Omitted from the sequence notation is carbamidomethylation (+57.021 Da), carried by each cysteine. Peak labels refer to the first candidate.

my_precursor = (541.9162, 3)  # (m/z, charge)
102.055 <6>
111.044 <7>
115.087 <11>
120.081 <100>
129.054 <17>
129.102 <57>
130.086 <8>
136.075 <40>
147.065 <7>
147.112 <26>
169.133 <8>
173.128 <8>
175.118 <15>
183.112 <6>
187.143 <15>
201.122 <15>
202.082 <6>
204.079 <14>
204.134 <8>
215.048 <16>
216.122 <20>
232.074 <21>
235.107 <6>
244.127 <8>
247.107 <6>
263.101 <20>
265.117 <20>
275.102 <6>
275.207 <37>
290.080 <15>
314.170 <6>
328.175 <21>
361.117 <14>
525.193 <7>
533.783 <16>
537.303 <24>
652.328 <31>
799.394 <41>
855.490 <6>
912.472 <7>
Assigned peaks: y1 = 147.112, y2 = 275.207, y4 = 537.303, y5 = 652.328, y6 = 799.394, y7 = 912.472, b2 = 232.074, b3 = 361.117, y1-H2O = 129.102, y1-NH3 = 130.086, a2 = 204.079, internal FD-CO = 235.107, internal DK = 244.127, internal FD = 263.101, internal CE = 290.080, internal FDFD = 525.193, E immonium = 102.055, F immonium = 120.081, Y immonium = 136.075
Peptide: ACEYSTLFDFDKK
Certainty: 0.99
Modified residues: only the fixed ones
Molecular formula: C73H106N16O24S
Calculated mass: 1622.7287 Da
Error: -1.2 ppm
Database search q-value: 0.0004
From protein: AP-1 complex subunit gamma (ap1g1, Q8I8U2)
Location: 567-579
Precursor neutral mass: 1622.727 Da
Residues the ladder does not order: A1-C2, Y4-T6, F10-D11

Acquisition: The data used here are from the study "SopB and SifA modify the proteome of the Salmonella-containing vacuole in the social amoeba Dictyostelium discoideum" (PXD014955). The study covers Dictyostelium discoideum and Salmonella enterica subsp. enterica serovar Typhimurium str. 14028S. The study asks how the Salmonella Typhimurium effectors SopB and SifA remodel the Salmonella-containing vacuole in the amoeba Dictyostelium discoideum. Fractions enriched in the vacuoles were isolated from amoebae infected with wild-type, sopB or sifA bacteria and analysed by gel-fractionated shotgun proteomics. Conditions of this sample: fraction: gel slice 3. The digesting enzyme was trypsin. The peptide ions were fragmented by HCD; the mass spectrometer was Q Exactive.